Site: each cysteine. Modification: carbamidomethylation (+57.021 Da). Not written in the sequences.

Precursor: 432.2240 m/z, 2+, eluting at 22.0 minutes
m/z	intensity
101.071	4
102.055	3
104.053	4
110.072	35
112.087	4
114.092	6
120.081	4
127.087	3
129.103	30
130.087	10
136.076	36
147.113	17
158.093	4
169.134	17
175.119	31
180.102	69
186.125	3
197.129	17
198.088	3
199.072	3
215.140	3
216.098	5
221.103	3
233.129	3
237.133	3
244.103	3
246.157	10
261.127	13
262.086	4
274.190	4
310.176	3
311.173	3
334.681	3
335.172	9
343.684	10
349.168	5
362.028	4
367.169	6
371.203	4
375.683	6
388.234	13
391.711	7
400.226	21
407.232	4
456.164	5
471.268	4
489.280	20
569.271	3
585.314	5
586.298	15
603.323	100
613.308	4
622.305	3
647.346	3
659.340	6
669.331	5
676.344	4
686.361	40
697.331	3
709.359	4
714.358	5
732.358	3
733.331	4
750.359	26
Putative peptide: IM(ox)NTNVR
Match probability: 70%
Alternatives: LM(ox)NTNVR (prob. 30%)
The sequence fits with Ile and with Leu.
Measured neutral mass: 862.433 Da
Ions assigned (top candidate): 175.12 (y1), 274.19 (y2), 388.23 (y3), 489.28 (y4), 603.32 (y5), 750.36 (y6), 375.68 (y6++), 261.13 (b2), 158.09 (y1-NH3), 371.20 (y3-NH3), 471.27 (y4-H2O), 585.31 (y5-H2O), 586.30 (y5-NH3), 686.36 (y6-CH4SO), 733.33 (y6-NH3), 343.68 (y6-CH4SO++), 367.17 (y6-NH3++), 197.13 (b2-CH4SO), 311.17 (b3-CH4SO), 400.23 (precursor-CH4SO++), 104.05 (imm M), 112.09 (imm R-NH3)

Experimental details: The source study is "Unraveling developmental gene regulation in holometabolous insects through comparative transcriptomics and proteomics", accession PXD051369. Sample origin: Bombyx mori. Sample details: material: whole animal; time: pupa, day 3 post-pupation; stage: pupa. The digest was prepared with trypsin. Mass spectrometer Orbitrap Exploris 480, fragmentation HCD.